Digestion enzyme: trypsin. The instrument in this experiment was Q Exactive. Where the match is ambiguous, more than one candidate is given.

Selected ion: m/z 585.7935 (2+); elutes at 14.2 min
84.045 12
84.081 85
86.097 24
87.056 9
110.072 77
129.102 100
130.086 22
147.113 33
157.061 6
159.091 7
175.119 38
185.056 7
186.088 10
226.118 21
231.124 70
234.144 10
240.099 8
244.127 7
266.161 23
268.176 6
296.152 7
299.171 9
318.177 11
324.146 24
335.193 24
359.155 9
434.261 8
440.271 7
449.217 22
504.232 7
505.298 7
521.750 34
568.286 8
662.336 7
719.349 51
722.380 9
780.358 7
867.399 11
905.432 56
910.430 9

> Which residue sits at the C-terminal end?
Lysine [K].

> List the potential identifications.
KHWGGGVMGNK, 0.99

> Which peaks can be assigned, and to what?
{"147.11": "y1", "318.18": "y3", "449.22": "y4", "662.34": "y7", "719.35": "y8", "905.43": "y9", "521.75": "y10++", "266.16": "b2", "722.38": "b7", "910.43": "b9", "129.10": "y1-H2O", "130.09": "y1-NH3", "244.13": "y2-NH3", "504.23": "b10-NH3++", "296.15": "int(HW-CO)", "324.15": "int(HW)", "84.08": "immonium K-NH3", "87.06": "immonium N", "110.07": "immonium H", "159.09": "immonium W"}

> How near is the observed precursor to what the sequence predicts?
The computed m/z is 585.7955; the error is therefore -3.4 ppm.

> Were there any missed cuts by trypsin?
1 in total, after K1.